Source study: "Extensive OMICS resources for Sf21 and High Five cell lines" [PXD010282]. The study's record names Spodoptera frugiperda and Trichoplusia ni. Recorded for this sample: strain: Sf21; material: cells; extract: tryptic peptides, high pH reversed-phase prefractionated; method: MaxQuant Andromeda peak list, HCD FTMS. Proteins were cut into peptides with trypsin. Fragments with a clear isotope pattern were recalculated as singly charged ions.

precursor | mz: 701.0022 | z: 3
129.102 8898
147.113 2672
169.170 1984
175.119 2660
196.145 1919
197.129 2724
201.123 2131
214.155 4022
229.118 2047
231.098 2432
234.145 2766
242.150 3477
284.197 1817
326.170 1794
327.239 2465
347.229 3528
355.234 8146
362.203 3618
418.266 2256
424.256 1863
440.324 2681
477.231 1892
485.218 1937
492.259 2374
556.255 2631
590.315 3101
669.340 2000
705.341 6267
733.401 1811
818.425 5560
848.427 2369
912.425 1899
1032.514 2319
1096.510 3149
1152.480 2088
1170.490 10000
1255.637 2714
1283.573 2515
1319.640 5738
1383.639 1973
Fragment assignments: 129.102: y1-H2O, 147.113: y1, 362.203: y3, 477.231: y4, 590.315: y5, 705.341: y6, 818.425: y7, 1152.480: b10-H2O, 1170.490: b10, 1283.573: b11
Candidate: VKEEHEESSDILDLDSQK (probable, 90%)
PTMs: none
Elemental formula: C87H141N23O37
Monoisotopic mass: 2099.9859 Da
Intensity explained: 36%
Backbone bonds with an ion: 7 of 17